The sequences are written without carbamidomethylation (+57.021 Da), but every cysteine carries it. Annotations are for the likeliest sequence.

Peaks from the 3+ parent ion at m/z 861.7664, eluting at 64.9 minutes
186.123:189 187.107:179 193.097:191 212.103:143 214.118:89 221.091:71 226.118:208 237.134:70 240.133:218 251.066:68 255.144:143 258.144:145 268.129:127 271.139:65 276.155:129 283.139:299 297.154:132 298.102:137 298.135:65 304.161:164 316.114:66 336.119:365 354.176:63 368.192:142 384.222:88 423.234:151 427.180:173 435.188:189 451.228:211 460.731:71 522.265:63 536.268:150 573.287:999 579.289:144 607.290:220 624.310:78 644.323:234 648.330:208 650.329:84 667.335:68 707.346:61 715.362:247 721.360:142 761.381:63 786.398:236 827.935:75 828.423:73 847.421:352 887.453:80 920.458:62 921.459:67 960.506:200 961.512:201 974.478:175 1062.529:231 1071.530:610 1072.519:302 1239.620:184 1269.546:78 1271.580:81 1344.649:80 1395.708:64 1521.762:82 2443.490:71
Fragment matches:
- y(2)+ +EK, 276.155
- y(5)+ +PAE, 573.287
- y(6)+ +A, 644.323
- y(7)+ +A, 715.362
- y(8)+ +A, 786.398
- y(9)+ +T, 887.453
- y(10)+ +S, 974.478
- y(11)+ +P, 1071.530
- y(11)++, 536.268
- y(13)+ +PA, 1239.620
- y(17)+, 1521.762
- y(17)++, 761.381
- b(2)+ +NV, 214.118
- b(3)+ +G, 271.139
- b(8)+, 624.310
- b(9)+ +P, 721.360
- b(12)+ +AAG, 920.458
- b(14)+ +AA, 1062.529
- y(2)-H2O+, 258.144
- a(2)+, 186.123
- internal GGP, 212.103
- internal GPA, 226.118
- internal APA, 240.133
- internal AGGP, 283.139
- internal PAAG, 297.154
- internal PAAGA, 368.192
- internal PAEE, 427.180
- internal PAGGPA, 451.228
- b(12)+ M+1, 921.459
Plausible peptides:
  NVGAGGPAPAAGAAPAGGPAPSTAAAPAEEK [confident, 99%]
PTMs: none; Molecular formula: C110H175N33O39; Theoretical neutral mass: 2582.2725 Da; Protein: Large ribosomal subunit protein P1 (RPLP1, P05386); Location: 62-92; Organism: Homo sapiens

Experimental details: The material is from Homo sapiens. Sample conditions: material: colon mucosa biopsy; clinical group: rheumatoid arthritis, gastrointestinal healthy; method: label-free LC-MS/MS, Q Exactive Plus, positive DDA. Fragmentation used: HCD.